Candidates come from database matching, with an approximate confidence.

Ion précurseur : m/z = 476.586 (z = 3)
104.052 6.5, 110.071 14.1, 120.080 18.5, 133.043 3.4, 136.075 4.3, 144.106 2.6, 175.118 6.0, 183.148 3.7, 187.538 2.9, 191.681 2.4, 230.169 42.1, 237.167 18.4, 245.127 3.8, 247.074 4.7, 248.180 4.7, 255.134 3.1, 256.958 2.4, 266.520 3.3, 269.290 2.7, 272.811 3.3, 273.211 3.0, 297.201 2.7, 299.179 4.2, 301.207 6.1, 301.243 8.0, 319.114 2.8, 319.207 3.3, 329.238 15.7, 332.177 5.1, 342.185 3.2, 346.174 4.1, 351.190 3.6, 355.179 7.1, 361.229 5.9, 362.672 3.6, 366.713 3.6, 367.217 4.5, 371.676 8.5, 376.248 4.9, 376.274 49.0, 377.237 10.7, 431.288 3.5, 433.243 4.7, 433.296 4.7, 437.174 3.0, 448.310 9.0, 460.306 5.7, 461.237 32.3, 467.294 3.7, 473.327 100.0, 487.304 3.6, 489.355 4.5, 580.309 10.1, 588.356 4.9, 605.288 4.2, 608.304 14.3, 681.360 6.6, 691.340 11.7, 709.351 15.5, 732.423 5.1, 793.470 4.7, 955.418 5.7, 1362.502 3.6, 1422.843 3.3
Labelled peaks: y1 +K(+229.16) = 376.274, y2 +P = 473.327, y2 2+ = 237.167, y3 +D = 588.356, b1 +(+229.16)-A = 301.207, b2 +C(+57.02) = 461.237, b3 +F = 608.304, b4 +T = 709.351, b6 +MD = 955.418, b4-H2O = 691.340, a1 = 273.211, a2 = 433.243, a3 = 580.309, a4 = 681.360, MD internal = 247.074, Imm-M = 104.052, Imm-F = 120.080, Imm-C(cam) = 133.043, intact tag = 230.169
Sequence: (+229.16)-AC(+57.02)FTMDPK(+229.16) - near certain, 99%
Explained intensity: 62%; Protein match: Valine--tRNA ligase (VARS1, A0ABI7Y7N7); Protein positions: 444-451; Taxon: Felis catus; Precursor neutral mass: 1426.736 Da

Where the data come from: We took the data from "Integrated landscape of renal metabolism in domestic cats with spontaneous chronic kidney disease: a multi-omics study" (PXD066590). The sample analysed here came from Felis catus. Sample conditions: material: kidney cortex. The sample was digested using trypsin. For these measurements the instrument was Orbitrap Fusion Lumos.